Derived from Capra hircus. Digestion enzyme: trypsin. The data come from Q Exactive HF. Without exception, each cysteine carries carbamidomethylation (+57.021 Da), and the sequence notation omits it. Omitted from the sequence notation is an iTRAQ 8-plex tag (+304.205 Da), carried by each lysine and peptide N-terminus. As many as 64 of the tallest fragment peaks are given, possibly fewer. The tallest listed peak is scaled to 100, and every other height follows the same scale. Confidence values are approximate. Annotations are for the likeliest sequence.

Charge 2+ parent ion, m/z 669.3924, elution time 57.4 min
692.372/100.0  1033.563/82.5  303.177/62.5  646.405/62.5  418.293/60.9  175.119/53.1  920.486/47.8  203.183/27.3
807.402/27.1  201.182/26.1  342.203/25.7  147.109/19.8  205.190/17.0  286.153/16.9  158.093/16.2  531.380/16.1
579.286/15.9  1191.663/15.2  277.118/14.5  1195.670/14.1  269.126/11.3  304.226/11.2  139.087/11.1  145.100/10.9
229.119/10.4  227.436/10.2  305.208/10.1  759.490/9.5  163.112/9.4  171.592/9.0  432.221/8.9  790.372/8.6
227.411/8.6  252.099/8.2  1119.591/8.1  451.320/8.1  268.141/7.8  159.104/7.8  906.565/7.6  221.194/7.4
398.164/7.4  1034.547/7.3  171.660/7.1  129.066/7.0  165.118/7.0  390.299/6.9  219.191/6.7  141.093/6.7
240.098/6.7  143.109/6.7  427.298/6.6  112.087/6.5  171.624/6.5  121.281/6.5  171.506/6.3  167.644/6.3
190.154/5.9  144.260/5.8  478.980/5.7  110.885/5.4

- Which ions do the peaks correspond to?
  175.119: y1 +R; 303.177: y2 +Q; 432.221: y3 +E; 579.286: y4 +F; 692.372: y5 +I; 807.402: y6 +D; 920.486: y7 +L; 418.293: b1 +L; 531.380: b2 +L; 646.405: b3 +D; 759.490: b4 +I; 906.565: b5 +F; 158.093: y1-NH3; 286.153: y2-NH3; 790.372: y6-NH3; 390.299: a1; 229.119: internal LD; 277.118: internal FE; 342.203: internal LDI; 112.087: imm. R-NH3

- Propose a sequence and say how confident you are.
  - LLDIFEQR | 0.99

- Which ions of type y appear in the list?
  y1, y2, y3, y4, y5, y6 and y7.